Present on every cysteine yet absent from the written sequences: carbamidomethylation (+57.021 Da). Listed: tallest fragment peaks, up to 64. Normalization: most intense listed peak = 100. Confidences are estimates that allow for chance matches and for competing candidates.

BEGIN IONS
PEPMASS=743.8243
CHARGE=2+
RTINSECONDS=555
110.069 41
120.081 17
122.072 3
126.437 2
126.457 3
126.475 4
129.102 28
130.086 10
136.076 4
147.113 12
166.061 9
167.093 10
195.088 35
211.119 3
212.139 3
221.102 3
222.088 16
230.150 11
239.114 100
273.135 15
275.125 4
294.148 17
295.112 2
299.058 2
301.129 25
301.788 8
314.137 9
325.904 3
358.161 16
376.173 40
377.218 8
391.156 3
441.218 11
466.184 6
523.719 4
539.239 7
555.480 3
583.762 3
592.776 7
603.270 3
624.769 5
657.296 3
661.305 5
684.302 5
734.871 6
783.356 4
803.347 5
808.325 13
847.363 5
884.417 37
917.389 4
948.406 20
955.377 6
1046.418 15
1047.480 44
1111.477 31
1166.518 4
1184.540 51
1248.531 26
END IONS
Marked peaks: 147.113 y1+, 294.148 y2+, 441.218 y3+, 684.302 y5+, 847.363 y6+, 948.406 y7+, 1111.477 y8+, 1248.531 y9+, 624.769 y9++, 239.114 b2+, 376.173 b3+, 539.239 b4+, 803.347 b6+, 917.389 b7+, 523.719 b8++, 129.102 y1-H2O+, 130.086 y1-NH3+, 230.150 y2-CH4SO+, 377.218 y3-CH4SO+, 884.417 y7-CH4SO+, 1047.480 y8-CH4SO+, 1184.540 y9-CH4SO+, 592.776 y9-CH4SO++, 221.102 b2-H2O+, 358.161 b3-H2O+, 211.119 a2+, 273.135 internal HY-CO, 275.125 internal HH, 295.112 internal FM(ox), 301.129 internal HY, 110.069 imm. H, 120.081 imm. F, 136.076 imm. Y
Peptide candidates:
- THHYTYNEFM(ox)K | 99%
Modifications: oxidation on M10 | Formula: C67H91N17O20S | Precursor mass error: -0.4 ppm | Intensity explained: 77% | Backbone bonds with an ion: 9 of 10 | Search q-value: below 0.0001 | Precursor neutral mass: 1485.634 Da

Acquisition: This sample is of Sordaria macrospora origin. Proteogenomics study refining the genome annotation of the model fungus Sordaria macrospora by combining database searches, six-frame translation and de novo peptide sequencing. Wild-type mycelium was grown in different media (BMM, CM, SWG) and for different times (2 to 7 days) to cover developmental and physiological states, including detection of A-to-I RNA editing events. Sample details: strain: R19027 (wild type); genotype: wild type; genome: PRJNA391581; material: mycelium; time: 7 days; medium: BMM liquid medium; method: trypsin digestion, pH 8. Protease used: trypsin.